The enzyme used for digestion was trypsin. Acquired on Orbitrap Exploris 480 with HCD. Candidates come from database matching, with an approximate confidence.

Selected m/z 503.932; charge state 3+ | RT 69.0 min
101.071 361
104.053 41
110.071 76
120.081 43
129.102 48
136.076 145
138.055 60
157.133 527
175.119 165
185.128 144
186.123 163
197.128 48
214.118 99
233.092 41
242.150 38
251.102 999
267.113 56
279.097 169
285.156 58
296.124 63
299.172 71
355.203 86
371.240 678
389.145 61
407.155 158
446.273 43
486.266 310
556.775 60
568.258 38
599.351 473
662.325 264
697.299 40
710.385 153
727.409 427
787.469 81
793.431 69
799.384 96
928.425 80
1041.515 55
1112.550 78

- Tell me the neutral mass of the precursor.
  1508.774 Da [(m/z − 1.00728) × 3].

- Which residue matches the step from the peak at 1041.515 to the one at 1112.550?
  A residue mass of 71.037, that of alanine (A), matches the observed gap of 71.035.

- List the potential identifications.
  * AINVALEHPNFER (0.99)

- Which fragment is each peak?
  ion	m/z
y1	175.119
y5	662.325
y6	799.384
y7	928.425
y8	1041.515
y9	1112.550
y9 2+	556.775
b2	185.128
b3	299.172
a2	157.133
int NVA	285.156
immonium H	110.071
immonium F	120.081
Further peaks fit a co-eluting peptide: DYQLDPVR/2 at m/z 503.25, with b2 279.097, y3 371.240, b3 407.155, y4 486.266, y5 599.351, y6 727.409